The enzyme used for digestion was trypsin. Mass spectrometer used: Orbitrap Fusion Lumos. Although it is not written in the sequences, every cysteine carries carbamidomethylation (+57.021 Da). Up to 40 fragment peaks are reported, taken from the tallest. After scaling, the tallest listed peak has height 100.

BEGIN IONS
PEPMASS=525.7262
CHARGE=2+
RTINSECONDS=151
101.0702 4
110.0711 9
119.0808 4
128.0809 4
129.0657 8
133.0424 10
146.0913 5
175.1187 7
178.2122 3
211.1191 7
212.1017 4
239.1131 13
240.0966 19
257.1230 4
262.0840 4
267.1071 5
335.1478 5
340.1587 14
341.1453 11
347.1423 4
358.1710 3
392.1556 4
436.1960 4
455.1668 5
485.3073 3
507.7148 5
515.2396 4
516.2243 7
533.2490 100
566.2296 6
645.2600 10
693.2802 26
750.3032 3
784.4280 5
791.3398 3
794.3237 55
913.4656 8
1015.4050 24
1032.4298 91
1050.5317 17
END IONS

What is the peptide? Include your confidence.
QQTCPTCR (prob. 0.99)

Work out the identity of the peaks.
533.2490 is y4, 794.3237 is y6, 693.2802 is y5, 240.0966 is b2-17, 340.1587 is b3-18, 239.1131 is b2-18, 341.1453 is b3-17, 133.0424 is imm(C(cam)), 175.1187 is y1, 516.2243 is y4-17, 335.1478 is y2, 347.1423 is y5^2, 257.1230 is b2, 515.2396 is y4-18, 262.0840 is int. TC, 436.1960 is y3, 101.0702 is a1, 358.1710 is b3

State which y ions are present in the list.
y1, y2, y3, y4, y5 and y6.

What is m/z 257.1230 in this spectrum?
That's b2 at m/z 257.1230, in other words the first 2 residues (QQ), charge 1+.

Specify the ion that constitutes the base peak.
The ion y4 gives the peak at m/z 533.2490; it corresponds to the last 4 residues (PTCR), charge 1+.

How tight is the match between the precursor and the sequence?
The calculated m/z equals 525.7264; accordingly, the error equals -0.4 ppm.